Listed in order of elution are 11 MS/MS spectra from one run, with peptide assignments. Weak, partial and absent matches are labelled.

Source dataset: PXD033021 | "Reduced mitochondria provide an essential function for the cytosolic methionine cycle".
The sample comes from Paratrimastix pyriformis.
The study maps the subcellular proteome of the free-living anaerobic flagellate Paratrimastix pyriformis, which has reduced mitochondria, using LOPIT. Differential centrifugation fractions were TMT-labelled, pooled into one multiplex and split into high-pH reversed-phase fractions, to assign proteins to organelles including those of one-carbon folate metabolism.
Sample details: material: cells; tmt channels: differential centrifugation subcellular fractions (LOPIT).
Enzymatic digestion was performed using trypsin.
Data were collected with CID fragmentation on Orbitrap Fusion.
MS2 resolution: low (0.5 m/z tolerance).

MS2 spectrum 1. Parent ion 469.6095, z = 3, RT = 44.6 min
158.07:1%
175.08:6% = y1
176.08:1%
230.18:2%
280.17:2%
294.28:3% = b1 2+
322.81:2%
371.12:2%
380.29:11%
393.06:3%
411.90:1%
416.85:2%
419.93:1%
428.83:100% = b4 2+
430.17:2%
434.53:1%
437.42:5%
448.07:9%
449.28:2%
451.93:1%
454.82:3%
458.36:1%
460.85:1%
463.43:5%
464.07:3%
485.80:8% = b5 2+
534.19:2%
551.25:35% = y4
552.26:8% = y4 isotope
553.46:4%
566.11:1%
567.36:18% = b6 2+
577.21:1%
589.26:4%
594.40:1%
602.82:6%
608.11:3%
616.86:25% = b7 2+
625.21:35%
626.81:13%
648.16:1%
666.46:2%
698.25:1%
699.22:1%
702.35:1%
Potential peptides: {"[+229.1629]-K[+229.1629]GPN[+0.9840]NYVR": "95%"}
Molecular formula: C57[13C]8H105N15[15N]2O17
Calculated mass: 1405.8083 Da
Mass error: -1.2 ppm
Intensity explained: 59%
Measured neutral mass: 1405.807 Da
Order not shown by the fragments: G2-N4

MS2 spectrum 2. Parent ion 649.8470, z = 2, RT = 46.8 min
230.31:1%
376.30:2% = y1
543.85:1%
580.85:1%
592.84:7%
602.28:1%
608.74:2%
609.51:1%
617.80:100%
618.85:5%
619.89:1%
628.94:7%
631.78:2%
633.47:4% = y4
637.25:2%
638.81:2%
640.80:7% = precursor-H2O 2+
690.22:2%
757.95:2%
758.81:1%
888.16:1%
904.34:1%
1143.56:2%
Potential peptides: {"[+229.1629]-TMM[+15.9949]GAGEK[+229.1629]": "35%", "[+229.1629]-TM[+15.9949]MGAGEK[+229.1629]": "30%", "none of these": "35%"}
The fragments leave the site open.
Measured neutral mass: 1297.679 Da

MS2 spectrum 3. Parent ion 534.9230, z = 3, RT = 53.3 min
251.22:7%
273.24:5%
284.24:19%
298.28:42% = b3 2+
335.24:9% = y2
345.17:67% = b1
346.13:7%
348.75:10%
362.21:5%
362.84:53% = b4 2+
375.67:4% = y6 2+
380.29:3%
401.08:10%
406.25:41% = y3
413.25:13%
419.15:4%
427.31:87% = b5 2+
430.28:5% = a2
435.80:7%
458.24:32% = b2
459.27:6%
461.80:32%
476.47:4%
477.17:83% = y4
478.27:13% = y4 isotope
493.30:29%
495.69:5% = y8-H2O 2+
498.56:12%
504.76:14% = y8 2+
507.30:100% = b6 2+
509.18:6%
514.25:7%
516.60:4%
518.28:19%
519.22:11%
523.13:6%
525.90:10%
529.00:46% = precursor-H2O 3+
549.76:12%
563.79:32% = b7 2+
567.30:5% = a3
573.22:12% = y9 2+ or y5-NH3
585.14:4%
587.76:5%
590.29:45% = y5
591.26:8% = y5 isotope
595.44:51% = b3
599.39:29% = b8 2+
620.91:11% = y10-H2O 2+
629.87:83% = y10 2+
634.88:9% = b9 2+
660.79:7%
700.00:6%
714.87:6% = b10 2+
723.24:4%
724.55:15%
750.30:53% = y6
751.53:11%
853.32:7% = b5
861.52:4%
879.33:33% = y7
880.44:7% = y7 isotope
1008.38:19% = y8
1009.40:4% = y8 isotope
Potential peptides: {"[+229.1629]-DIHEQ[+0.9840]C[+57.0215]LAAC[+57.0215]R": "99%"}
Molecular formula: C62[13C]4H108N19[15N]O22S2
Calculated mass: 1601.7493 Da
Mass error: -1.3 ppm
Intensity explained: 77%
Measured neutral mass: 1601.747 Da
Order not shown by the fragments: none

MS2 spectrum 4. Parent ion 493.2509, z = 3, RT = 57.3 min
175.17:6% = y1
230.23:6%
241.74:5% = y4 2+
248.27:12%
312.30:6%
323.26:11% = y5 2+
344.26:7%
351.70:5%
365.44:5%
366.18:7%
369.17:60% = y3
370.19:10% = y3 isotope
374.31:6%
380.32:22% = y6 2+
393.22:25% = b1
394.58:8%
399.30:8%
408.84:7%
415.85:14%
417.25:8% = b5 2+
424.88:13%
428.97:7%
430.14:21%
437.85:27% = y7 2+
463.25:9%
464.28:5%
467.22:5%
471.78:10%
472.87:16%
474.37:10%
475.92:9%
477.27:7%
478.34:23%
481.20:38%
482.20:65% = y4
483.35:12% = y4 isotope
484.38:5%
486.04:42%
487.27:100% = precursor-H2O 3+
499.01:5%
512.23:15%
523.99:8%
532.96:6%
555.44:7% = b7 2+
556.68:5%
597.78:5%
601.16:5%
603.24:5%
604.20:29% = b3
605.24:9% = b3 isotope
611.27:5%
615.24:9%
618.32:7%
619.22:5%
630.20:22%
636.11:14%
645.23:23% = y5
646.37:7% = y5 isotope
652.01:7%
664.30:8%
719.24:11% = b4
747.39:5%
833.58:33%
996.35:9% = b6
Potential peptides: {"[+229.1629]-YPNN[+0.9840]NYLGHR": "75%", "[+229.1629]-YPN[+0.9840]NNYLGHR": "15%", "[+229.1629]-YPNNN[+0.9840]YLGHR": "10%"}
The fragments leave the site open.
Measured neutral mass: 1476.731 Da

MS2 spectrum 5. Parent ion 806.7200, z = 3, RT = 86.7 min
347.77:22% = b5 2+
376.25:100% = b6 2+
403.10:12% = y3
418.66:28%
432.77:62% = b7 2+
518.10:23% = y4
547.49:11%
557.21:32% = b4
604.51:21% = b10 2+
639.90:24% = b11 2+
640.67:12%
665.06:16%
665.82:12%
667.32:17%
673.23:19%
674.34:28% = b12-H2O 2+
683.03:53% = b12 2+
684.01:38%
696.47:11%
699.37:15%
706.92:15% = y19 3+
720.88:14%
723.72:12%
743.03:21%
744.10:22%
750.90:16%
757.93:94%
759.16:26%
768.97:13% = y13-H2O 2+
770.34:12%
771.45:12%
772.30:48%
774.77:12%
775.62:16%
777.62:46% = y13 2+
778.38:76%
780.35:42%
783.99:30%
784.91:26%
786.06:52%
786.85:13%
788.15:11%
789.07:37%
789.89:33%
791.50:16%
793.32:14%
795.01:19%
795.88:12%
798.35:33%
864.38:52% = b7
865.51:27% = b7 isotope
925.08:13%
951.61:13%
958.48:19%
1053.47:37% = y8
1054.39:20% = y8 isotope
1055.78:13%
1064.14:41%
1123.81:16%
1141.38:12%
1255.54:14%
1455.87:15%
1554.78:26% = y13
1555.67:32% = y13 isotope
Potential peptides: {"[+229.1629]-AGAQHGIPMDASPFQYN[+0.9840]NNR": "55%", "[+229.1629]-AGAQHGIPMDASPFQ[+0.9840]YNNNR": "15%", "[+229.1629]-AGAQHGIPMDASPFQYNNN[+0.9840]R": "5%", "none of these": "25%"}
The fragments leave the site open.
Measured neutral mass: 2417.138 Da

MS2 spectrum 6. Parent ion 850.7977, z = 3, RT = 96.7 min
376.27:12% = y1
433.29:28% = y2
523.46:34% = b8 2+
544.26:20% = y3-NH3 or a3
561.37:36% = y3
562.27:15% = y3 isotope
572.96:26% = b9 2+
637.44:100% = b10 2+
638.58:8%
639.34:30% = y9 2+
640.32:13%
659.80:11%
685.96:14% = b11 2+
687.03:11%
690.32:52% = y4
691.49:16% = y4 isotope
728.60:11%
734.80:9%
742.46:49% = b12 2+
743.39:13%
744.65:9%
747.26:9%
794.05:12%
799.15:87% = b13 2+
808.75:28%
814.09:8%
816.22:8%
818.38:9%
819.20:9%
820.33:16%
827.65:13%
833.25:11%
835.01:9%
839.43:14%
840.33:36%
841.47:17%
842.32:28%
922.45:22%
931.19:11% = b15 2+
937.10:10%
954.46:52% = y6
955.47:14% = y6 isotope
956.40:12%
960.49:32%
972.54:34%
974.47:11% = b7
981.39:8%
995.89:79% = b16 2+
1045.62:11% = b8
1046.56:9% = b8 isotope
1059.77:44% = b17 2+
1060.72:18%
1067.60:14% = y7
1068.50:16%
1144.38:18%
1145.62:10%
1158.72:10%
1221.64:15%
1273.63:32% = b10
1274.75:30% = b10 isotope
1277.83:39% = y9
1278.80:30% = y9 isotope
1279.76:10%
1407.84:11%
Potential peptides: {"[+229.1629]-RADETTAAVEPILTYQ[+0.9840]QGK[+229.1629]": "90%", "[+229.1629]-RADETTAAVEPILTYQQ[+0.9840]GK[+229.1629]": "5%"}
The fragments leave the site open.
Molecular formula: C106[13C]8H186N26[15N]2O37
Calculated mass: 2549.3743 Da
Mass error: -1.2 ppm
Intensity explained: 62%
Measured neutral mass: 2549.371 Da
Order not shown by the fragments: R1-A7, T14-Y15

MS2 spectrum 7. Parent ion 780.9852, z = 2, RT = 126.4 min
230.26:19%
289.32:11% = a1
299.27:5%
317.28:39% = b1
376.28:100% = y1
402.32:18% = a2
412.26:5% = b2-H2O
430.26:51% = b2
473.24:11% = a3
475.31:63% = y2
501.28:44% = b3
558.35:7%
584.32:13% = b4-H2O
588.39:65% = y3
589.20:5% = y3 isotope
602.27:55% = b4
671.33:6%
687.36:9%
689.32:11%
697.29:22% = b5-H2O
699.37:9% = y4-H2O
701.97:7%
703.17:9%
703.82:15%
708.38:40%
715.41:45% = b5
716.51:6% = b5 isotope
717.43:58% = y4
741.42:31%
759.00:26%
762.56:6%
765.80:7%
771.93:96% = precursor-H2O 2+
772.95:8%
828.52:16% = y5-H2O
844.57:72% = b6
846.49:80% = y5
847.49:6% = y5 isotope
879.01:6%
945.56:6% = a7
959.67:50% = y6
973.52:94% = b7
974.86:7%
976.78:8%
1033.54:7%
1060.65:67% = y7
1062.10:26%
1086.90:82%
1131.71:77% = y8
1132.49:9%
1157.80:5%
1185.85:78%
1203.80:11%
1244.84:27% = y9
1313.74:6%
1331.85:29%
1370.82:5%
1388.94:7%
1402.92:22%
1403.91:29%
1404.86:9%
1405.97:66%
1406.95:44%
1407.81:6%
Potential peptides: {"[+229.1629]-SIATLEELVK[+229.1629]": "99%"}
Molecular formula: C65[13C]8H127N13[15N]2O21
Calculated mass: 1559.9540 Da
Mass error: +1.2 ppm
Intensity explained: 64%
Measured neutral mass: 1559.956 Da
Order not shown by the fragments: none

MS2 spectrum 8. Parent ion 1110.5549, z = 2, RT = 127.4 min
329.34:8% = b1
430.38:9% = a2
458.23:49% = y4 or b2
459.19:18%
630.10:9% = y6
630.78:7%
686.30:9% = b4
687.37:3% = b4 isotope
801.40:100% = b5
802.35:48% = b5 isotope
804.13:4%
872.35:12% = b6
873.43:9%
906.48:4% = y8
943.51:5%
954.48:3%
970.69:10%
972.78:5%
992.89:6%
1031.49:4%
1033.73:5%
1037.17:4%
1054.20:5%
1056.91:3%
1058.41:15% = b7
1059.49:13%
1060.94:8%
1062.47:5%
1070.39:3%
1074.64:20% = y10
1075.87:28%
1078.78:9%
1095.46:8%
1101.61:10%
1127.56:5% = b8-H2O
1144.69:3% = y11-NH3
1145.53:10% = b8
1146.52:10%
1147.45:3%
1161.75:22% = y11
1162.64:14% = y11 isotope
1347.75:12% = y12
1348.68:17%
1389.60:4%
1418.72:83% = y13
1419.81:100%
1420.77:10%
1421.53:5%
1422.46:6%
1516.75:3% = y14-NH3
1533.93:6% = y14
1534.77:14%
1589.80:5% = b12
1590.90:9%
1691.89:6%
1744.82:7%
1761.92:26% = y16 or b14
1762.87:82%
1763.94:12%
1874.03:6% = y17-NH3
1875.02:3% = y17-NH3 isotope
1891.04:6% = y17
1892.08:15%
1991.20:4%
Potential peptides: {"[+229.1629]-VEPMDAWSPAFETASPVR isolated at M+1": "99%"}
Molecular formula: C97[13C]4H152N23[15N]O30S
Calculated mass: 2218.0931 Da
Intensity explained: 51%
Measured neutral mass: 2219.095 Da (M+1 peak)
Order not shown by the fragments: E2-M4, P9-A10, F11-E12, T13-R18

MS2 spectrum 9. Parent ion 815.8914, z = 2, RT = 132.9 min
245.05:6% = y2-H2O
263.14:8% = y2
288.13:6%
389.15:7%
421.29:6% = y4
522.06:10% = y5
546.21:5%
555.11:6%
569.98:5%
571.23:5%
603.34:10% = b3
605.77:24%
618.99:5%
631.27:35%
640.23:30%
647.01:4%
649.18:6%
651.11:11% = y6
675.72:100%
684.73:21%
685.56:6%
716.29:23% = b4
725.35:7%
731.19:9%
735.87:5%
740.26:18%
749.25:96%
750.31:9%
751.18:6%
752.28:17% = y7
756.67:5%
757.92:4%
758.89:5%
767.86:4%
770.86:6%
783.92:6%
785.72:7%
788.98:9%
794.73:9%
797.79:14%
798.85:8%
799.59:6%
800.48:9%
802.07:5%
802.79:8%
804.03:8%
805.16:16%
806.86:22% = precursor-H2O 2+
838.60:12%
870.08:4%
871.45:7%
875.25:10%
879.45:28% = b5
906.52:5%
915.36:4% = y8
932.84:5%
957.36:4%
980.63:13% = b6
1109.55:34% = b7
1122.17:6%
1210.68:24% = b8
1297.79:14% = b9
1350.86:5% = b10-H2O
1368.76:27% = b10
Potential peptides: {"[+229.1629]-LMELYTETSAED": "99%"}
Molecular formula: C67[13C]4H112N13[15N]O27S
Calculated mass: 1629.7647 Da
Mass error: +2.2 ppm
Intensity explained: 30%
Measured neutral mass: 1629.768 Da
Order not shown by the fragments: L1-E3, E11-D12

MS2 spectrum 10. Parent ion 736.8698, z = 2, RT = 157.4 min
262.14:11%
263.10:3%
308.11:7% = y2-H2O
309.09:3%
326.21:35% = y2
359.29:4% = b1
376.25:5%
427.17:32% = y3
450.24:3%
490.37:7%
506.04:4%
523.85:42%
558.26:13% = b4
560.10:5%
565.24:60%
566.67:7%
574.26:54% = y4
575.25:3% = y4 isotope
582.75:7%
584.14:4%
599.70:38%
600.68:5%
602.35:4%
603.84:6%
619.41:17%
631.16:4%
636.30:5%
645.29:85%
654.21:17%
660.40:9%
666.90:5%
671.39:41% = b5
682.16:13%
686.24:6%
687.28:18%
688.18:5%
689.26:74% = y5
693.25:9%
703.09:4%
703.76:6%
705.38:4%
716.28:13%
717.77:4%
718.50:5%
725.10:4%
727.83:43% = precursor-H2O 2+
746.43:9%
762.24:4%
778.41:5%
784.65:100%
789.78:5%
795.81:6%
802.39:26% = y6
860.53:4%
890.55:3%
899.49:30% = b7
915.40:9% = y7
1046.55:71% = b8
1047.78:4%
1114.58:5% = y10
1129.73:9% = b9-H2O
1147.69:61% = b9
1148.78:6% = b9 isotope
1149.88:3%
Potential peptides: {"[+229.1629]-EAGAIIDFTC[+57.0215]F": "99%"}
Molecular formula: C64[13C]4H102N13[15N]O20S
Calculated mass: 1471.7220 Da
Mass error: +2.1 ppm
Intensity explained: 47%
Measured neutral mass: 1471.725 Da
Order not shown by the fragments: A2-A4, C10-F11

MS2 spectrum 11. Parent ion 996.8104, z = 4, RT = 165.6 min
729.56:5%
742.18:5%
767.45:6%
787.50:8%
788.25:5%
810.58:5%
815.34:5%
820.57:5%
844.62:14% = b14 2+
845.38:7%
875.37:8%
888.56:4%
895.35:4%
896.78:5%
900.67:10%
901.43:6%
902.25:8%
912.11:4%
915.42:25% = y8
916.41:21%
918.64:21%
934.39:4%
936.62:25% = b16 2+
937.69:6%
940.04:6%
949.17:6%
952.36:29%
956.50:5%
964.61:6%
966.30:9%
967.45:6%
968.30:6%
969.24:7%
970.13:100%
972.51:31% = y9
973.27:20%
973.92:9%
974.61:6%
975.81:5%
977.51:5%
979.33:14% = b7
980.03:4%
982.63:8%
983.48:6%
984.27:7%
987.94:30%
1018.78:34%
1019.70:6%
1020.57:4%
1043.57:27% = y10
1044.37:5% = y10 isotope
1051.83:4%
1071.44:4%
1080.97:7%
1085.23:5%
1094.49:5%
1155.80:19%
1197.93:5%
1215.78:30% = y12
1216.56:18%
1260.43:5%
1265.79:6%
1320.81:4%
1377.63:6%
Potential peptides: {"[+229.1629]-QAERPAPPSANLLILATPDIM[+15.9949]PILTAAGPTNVDLTR isolated at M+1": "75%", "none of these": "25%"}
Measured neutral mass: 3983.212 Da (M+1 peak)